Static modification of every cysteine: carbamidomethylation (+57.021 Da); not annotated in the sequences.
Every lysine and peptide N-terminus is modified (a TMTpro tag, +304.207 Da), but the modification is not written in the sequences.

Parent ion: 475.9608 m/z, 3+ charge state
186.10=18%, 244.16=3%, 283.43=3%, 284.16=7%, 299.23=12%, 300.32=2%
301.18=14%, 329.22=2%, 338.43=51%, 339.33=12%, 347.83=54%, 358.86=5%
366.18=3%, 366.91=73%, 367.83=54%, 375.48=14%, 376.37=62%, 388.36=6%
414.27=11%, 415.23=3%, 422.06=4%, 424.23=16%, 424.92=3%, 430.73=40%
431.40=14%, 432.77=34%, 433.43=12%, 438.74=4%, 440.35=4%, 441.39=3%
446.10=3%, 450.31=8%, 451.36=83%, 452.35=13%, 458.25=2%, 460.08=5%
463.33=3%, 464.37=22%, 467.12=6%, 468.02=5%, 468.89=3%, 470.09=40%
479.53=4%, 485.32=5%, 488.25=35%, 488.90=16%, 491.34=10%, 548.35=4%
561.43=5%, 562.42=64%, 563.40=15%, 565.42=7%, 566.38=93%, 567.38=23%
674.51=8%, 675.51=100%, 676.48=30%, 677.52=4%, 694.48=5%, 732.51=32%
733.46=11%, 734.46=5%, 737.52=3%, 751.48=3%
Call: SVALGQDK, 0.99
Mods: only the fixed ones | Elemental formula: C50[13C]14H110N12[15N]4O19 | Monoisotopic mass: 1424.8484 Da | Matched intensity: 72% | Order not shown by the fragments: S1-V2
Marked peaks: 451.36 y1, 566.38 y2, 694.48 y3, 347.83 y3++, 751.48 y4, 376.37 y4++, 432.77 y5++, 491.34 b2, 562.42 b3, 675.51 b4, 338.43 b4++, 732.51 b5, 366.91 b5++, 430.73 b6++, 488.25 b7++, 548.35 y2-H2O, 463.33 a2, 470.09 parent-H2O+++, 452.35 y1 isotope, 563.40 b3 isotope, 567.38 y2 isotope, 676.48 b4 isotope, 733.46 b5 isotope

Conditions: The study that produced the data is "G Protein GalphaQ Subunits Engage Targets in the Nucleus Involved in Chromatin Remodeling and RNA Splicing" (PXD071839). The sample was taken from Homo sapiens. Sample details: strain: HEK293A; material: cells; extract: streptavidin pulldown of biotinylated proteins; multiplexed conditions: Galphaq(Q209L)-TurboID, Galphaq(wild type)-TurboID, TurboID-CaaX control. The protein sample was treated with trypsin for digestion. Note that the data were acquired on Orbitrap Fusion with CID fragmentation. Fragments were measured at unit resolution, so match them within 0.5 m/z.